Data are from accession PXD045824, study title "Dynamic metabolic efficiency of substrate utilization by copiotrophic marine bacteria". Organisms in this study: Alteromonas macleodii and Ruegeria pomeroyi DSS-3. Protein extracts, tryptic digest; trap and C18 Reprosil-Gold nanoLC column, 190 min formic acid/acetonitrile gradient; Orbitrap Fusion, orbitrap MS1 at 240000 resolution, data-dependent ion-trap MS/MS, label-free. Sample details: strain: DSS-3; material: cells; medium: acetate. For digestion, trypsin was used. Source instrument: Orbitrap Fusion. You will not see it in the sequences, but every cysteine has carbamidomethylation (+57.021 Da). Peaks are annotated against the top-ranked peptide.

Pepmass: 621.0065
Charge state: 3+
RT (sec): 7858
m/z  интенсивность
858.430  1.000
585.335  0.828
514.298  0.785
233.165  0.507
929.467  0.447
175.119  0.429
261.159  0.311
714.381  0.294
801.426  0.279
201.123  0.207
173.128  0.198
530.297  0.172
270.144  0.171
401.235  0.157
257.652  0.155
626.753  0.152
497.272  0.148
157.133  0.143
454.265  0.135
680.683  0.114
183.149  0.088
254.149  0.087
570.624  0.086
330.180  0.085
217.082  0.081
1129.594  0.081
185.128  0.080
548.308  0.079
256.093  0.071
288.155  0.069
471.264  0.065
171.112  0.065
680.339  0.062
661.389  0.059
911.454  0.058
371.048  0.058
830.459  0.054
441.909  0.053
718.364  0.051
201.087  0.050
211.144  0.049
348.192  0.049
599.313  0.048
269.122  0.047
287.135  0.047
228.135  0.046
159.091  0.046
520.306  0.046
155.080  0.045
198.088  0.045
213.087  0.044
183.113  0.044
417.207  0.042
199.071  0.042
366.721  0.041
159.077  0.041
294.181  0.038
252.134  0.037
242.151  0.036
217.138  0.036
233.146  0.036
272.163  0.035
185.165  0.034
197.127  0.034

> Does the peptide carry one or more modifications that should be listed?
None to report.

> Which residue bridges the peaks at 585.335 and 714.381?
A difference of 129.046 is observed; it matches glutamate (E), residue mass 129.043.

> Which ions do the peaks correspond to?
157.133 (IA-CO internal) | 159.077 (AS internal) | 173.128 (LS-CO internal) | 175.119 (y1) | 183.113 (LS-H2O internal) | 183.149 (PL-CO internal) | 185.128 (IA internal) | 199.071 (SE-H2O internal) | 201.087 (EA internal) | 201.123 (LS internal) | 211.144 (PL internal) | 217.082 (SE internal) | 233.165 (a2) | 242.151 (LAG internal) | 254.149 (IAS-H2O internal) | 257.652 (y4++) | 261.159 (b2) | 270.144 (LSS-H2O internal) | 272.163 (IAS internal) | 287.135 (y2-NH3) | 288.155 (LSS internal) | 330.180 (b3-H2O) | 348.192 (b3) | 497.272 (y4-NH3) | 514.298 (y4) | 530.297 (b5-H2O) | 548.308 (b5) | 585.335 (y5) | 661.389 (b6) | 714.381 (y6) | 858.430 (y8) | 911.454 (y9-H2O) | 929.467 (y9) | 1129.594 (y11)

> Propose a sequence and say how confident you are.
1) FLSSIIASLAGSEAPLER [secure, 99%]

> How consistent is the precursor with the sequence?
With a calculated m/z of 621.0070, the error comes to -0.9 ppm.

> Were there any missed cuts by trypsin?
None were missed.

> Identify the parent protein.
Serine protease (HW564_07770, A0A850LGB0, Ruegeria pomeroyi), residues 623 to 640.

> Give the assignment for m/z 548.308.
m/z 548.308 is due to b5, that is, the first 5 residues (FLSSI), charge 1+.